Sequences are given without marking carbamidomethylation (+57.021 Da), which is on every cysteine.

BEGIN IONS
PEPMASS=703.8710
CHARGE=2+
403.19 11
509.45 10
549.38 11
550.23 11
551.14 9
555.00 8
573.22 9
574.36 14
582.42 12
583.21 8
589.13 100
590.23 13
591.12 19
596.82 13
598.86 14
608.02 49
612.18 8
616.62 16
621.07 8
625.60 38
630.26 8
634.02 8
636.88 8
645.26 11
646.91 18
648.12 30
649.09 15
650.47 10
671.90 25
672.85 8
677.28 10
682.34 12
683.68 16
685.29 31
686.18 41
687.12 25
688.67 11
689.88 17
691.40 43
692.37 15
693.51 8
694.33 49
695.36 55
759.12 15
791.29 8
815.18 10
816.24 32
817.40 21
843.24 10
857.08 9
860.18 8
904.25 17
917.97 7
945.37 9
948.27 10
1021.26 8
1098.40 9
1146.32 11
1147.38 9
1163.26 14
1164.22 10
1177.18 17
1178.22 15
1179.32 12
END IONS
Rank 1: M(+15.99)LGGSEPAPPPLPK (prob. 99%)
Formula: C63H103N15O19S; Calculated mass: 1405.7275 Da; Precursor mass error: -0.1 ppm; Bonds covered: 5 of 13; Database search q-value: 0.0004; From protein: DUF1995 domain-containing protein (KP509_01G104600, A0A8T2VJG8); Stretches of unproven order: M1-L2, G3-S5, P7-A8, P9-L12, P13-K14
Peak assignments:
816.24: y8
648.12: y6
817.40: y8 iso1
591.12: b6
759.12: b8
649.09: y6 iso1
1163.26: b12
1146.32: y12
1164.22: b12 iso1
1147.38: y12 iso1
945.37: y9

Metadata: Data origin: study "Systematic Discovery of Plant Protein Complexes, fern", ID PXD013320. Source species: Ceratopteris richardii. Native protein complexes of fern (Ceratopteris richardii) frond extract were separated by size exclusion chromatography to profile co-fractionating proteins. Runs are consecutive fractions of a single separation, with no treatment comparison. Protein digestion was performed with trypsin. The peptides were measured on Orbitrap Fusion. Fragment m/z values are accurate only to about 0.5.